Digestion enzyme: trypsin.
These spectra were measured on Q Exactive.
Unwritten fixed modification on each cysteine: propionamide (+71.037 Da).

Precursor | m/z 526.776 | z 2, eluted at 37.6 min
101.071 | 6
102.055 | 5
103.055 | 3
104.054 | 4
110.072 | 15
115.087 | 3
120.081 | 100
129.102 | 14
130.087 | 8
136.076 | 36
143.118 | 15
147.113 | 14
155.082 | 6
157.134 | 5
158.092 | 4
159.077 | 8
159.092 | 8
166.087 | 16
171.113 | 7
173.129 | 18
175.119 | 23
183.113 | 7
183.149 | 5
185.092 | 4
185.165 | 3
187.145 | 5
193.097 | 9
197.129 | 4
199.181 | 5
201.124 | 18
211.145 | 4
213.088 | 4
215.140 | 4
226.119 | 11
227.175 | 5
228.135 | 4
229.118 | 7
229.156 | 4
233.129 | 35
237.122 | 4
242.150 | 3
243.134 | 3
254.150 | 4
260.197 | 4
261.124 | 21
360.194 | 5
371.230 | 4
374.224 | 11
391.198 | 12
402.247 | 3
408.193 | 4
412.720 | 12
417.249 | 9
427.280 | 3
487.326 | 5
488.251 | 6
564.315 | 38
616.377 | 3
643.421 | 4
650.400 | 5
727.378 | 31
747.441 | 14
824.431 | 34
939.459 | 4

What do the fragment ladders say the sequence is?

A precursor at m/z 526.776 with charge 2+ means a neutral mass of 1051.537 Da.

y series from the C-terminal end, starting value H2O + H+ (19.018):
y1 175.119: +156.101 = R
y3 417.249: +242.130 = tentatively E + L/I, or K + N, order unknown
y4 564.315: +147.066 = F
y5 727.378: +163.063 = Y
y6 824.431: +97.053 = P
y7 939.459: +115.028 = D
Step from the final y ion to the whole peptide (MH+): 113.09 = L/I

So far the sequence reads LDPYF[242.130]R, with masses in place of the unread parts. L = Leu or Ile.

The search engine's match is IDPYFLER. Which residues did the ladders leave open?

LE accounts for the 242.130 gap (calc. 242.127).
Calculated mass 1051.534 Da; observed 1051.537 Da.

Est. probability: 99%
What each peak is: Imm-E (102.055); Imm-F (120.081); Imm-Y (136.076); y1-NH3 (158.092); y1 (175.119); DP-CO internal (185.092); a2 (201.124); DP internal (213.088); LE-CO internal (215.140); b2 (229.118); PY-CO internal (233.129); LE internal (243.134); PY internal (261.124); PYF internal (408.193); y6++ (412.720); y3 (417.249); y4 (564.315); y5 (727.378); y6 (824.431); y7 (939.459)